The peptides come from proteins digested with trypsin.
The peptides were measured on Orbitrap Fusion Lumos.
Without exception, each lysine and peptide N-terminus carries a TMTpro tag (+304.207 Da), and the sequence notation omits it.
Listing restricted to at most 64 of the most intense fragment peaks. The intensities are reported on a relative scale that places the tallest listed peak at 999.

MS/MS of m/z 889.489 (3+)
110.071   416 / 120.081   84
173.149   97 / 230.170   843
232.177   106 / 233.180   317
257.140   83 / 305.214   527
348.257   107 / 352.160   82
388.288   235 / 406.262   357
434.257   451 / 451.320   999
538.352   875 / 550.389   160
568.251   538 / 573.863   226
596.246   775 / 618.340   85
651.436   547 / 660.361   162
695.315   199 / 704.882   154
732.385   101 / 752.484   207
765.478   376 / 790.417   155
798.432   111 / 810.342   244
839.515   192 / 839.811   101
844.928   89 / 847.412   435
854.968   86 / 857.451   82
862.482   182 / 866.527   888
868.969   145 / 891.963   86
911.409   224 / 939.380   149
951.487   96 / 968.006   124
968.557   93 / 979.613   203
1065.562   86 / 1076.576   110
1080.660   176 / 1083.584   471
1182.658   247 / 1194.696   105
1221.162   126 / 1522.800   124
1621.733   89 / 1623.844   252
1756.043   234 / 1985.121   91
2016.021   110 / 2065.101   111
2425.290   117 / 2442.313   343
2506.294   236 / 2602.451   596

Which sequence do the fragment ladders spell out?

Charge 3+ and m/z 889.489 put the neutral mass of the precursor at 2665.445 Da.

From a start of water plus a proton (19.018), the y ions read from the C-terminal end:
y1 451.320: +432.302 = K(+304.21)
y2 538.352: +87.032 = S
y3 651.436: +113.084 = L/I
y4 765.478: +114.042 = N
y5 866.527: +101.049 = T
y6 979.613: +113.086 = L/I
y7 1080.660: +101.047 = T
y8 1194.696: +114.036 = N
y10 1756.043: +561.347 = a gap that may be E + K(+304.21) (this step gives no order)
y12 1985.121: +229.078 = a gap that may be D + N (this step gives no order)
Between the last y ion and the whole peptide (MH+): 681.33 = a gap, not read here

Stepping through the b ions from the N-terminus, beginning from a proton (1.007):
b1 434.257: +433.250 = E with the terminal +304.21
b? 911.409: +477.152 = a gap, not read here
b? 2016.021: +1104.612 = a gap, not read here
Between the last b ion and the whole peptide (MH+ - H2O): 632.42 = a gap, not read here

The complement of y 1985.121 lies 248.08 from b 434.257: a gap that may be M(+15.99) + T (this step gives no order)

From these steps alone: E<gap 248.08><gap 229.078><gap 561.347>NTLTNLSK. Leu and Ile weigh the same, so both are written L.

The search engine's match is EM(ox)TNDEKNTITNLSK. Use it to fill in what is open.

M(ox)T weighs 248.083, for the gap of 248.08.
ND weighs 229.070, for the gap of 229.078.
EK(tmtpro) weighs 561.345, for the gap of 561.347.
Its calculated mass is 2665.441 Da, and the precursor gives 2665.445.

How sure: confident, 99%
Ion assignments: {"451.320": "y1", "538.352": "y2", "651.436": "y3", "765.478": "y4", "866.527": "y5", "979.613": "y6", "1080.660": "y7", "1194.696": "y8", "1756.043": "y10", "1985.121": "y12", "434.257": "b1", "911.409": "b5", "951.487": "b11^2", "2016.021": "b12", "618.340": "b3-CH4SO", "732.385": "b4-CH4SO", "847.412": "b5-CH4SO", "1522.800": "b8-CH4SO", "1623.844": "b9-CH4SO", "891.963": "b10-H2O^2", "2065.101": "b13-CH4SO", "406.262": "a1", "305.214": "whole tag"}